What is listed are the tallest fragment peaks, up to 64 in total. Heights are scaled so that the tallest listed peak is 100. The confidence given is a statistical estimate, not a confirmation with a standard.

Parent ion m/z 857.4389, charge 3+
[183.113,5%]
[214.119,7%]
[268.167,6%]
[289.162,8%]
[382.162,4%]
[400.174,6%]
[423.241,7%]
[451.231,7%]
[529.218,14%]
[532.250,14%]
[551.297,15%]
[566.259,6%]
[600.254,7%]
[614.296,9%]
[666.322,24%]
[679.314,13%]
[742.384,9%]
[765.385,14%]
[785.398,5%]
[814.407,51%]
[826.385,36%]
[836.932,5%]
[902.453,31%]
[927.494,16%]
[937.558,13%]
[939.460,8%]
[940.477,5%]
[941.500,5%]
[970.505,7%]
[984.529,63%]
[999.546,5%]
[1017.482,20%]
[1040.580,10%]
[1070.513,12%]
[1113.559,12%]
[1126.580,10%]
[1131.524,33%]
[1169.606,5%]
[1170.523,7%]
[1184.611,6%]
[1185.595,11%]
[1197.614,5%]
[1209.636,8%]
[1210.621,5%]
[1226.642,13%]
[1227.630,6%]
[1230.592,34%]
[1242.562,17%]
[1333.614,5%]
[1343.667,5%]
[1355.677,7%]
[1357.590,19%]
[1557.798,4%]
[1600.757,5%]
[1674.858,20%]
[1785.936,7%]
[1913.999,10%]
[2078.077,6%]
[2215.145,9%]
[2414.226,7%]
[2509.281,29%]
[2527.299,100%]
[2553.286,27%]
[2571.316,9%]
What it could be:
1) IAEHYK(+43.01)LDLTIVNDHVDQTFR - fairly high, 90%
Modified residues: carbamylation on K6
Formula: C114H176N32O36
Cleavages seen: 15 of 20
Observed mass: 2569.295 Da
Fragment matches:
[183.113,5%] <?>
[214.119,7%] <?>
[268.167,6%] <?>
[289.162,8%] <?>
[382.162,4%] <?>
[400.174,6%] <?>
[423.241,7%] <y3>
[451.231,7%] <b4>
[529.218,14%] <?>
[532.250,14%] <?>
[551.297,15%] <y4>
[566.259,6%] <y9(2+)>
[600.254,7%] <?>
[614.296,9%] <b5>
[666.322,24%] <y5>
[679.314,13%] <?>
[742.384,9%] <?>
[765.385,14%] <y6>
[785.398,5%] <b6>
[814.407,51%] <?>
[826.385,36%] <?>
[836.932,5%] <y14(2+)>
[902.453,31%] <y7>
[927.494,16%] <?>
[937.558,13%] <?>
[939.460,8%] <?>
[940.477,5%] <?>
[941.500,5%] <?>
[970.505,7%] <y16-NH3(2+)>
[984.529,63%] <?>
[999.546,5%] <?>
[1017.482,20%] <y8>
[1040.580,10%] <?>
[1070.513,12%] <?>
[1113.559,12%] <?>
[1126.580,10%] <b9>
[1131.524,33%] <y9>
[1169.606,5%] <?>
[1170.523,7%] <?>
[1184.611,6%] <y19-H2O(2+)>
[1185.595,11%] <?>
[1197.614,5%] <?>
[1209.636,8%] <b10-H2O>
[1210.621,5%] <b10-NH3>
[1226.642,13%] <?>
[1227.630,6%] <b10>
[1230.592,34%] <y10>
[1242.562,17%] <?>
[1333.614,5%] <?>
[1343.667,5%] <y11>
[1355.677,7%] <?>
[1357.590,19%] <?>
[1557.798,4%] <y13>
[1600.757,5%] <?>
[1674.858,20%] <?>
[1785.936,7%] <y15>
[1913.999,10%] <?>
[2078.077,6%] <?>
[2215.145,9%] <?>
[2414.226,7%] <?>
[2509.281,29%] <?>
[2527.299,100%] <?>
[2553.286,27%] <?>
[2571.316,9%] <?>

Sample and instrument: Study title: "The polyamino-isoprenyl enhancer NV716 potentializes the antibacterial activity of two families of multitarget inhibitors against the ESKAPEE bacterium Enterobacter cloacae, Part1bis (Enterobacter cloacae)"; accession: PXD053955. Sample: Enterobacter cloacae. The protease here was trypsin. The measurements were made on Q Exactive Plus. These are deconvoluted peaks, so an ion of higher charge, the precursor included, can appear at its 1+ m/z.